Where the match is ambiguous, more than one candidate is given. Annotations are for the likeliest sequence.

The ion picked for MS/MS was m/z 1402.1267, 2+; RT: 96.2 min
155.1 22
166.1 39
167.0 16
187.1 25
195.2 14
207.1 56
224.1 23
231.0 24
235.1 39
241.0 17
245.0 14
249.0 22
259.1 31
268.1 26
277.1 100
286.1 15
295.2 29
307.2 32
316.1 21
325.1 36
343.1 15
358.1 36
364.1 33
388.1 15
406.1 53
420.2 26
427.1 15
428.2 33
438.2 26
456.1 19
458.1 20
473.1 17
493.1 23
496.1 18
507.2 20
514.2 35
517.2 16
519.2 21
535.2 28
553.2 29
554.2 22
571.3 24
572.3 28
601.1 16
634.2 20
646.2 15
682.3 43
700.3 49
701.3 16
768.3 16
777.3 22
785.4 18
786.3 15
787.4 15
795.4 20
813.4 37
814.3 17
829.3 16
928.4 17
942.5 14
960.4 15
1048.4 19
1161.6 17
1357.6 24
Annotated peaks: 155.1 = b2+, 166.1 = y1+, 224.1 = b3-H2O+, 295.2 = y2+, 325.1 = b4-H2O+, 343.1 = b4+, 406.1 = y3-H2O+, 438.2 = b5-H2O+, 456.1 = b5+, 553.2 = b6-H2O+ or y4-H2O+, 571.3 = y4+ or b6+, 682.3 = b7-H2O+, 700.3 = b7+, 701.3 = b7+ isotope, 785.4 = a8+, 795.4 = b8-H2O+, 813.4 = b8+, 814.3 = b8+ isotope, 942.5 = b9-H2O+, 960.4 = b9+, 1357.6 = y12+
Best match: GPSTLDELFEELDKNGDGEVSFEEF
Confidence: 90%
Monoisotopic mass: 2802.2396 Da | Explained intensity: 35% | Bond coverage: 9 of 24 | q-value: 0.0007 | Measured neutral mass: 2802.239 Da | Termini: one end was not made by the enzyme | Order not fixed by the main ion series: G1-P2, S3-T4, D6-E7, E10-D13, K14-E23

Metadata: Proteins were digested with trypsin. For these spectra the fragmentation method was HCD. Fragment tolerance: 0.5 m/z.